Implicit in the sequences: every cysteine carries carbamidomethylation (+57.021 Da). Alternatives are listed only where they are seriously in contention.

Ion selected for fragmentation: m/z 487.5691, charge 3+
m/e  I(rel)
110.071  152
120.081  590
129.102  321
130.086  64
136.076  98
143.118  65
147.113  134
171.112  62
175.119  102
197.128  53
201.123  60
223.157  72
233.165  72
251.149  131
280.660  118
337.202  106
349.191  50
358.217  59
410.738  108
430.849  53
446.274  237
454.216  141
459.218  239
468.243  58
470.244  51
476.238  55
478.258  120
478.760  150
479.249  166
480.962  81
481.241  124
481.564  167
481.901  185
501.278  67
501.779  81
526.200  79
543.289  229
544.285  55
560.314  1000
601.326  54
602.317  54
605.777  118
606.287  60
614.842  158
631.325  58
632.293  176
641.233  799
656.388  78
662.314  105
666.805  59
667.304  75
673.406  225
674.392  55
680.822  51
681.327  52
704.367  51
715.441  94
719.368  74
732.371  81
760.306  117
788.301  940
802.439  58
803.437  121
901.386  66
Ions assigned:
ion	m/z
Imm-H	110.071
Imm-F	120.081
y1-H2O	129.102
y1-NH3	130.086
y1	147.113
a2	223.157
b2	251.149
y5++	280.660
y6++	337.202
y7++	410.738
y4	446.274
y8++	468.243
parent-H2O+++	481.564
parent-H2O+++ isotope	481.901
b4	526.200
y5-NH3	543.289
y5	560.314
y10++	605.777
b5	641.233
y11++	662.314
y6	673.406
a6	760.306
b6	788.301
y7-NH3	803.437
b7	901.386
Leading candidate: HLCDDFINGNKK (confident, 99%)
Modified residues: only the fixed ones; Chemical formula: C62H97N19O20S; Precursor mass error: -1.6 ppm; Matched intensity: 65%; Observed mass: 1459.685 Da

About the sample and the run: Experimental condition: run type: standard. Fragmentation | HCD. Source: synthetic peptides.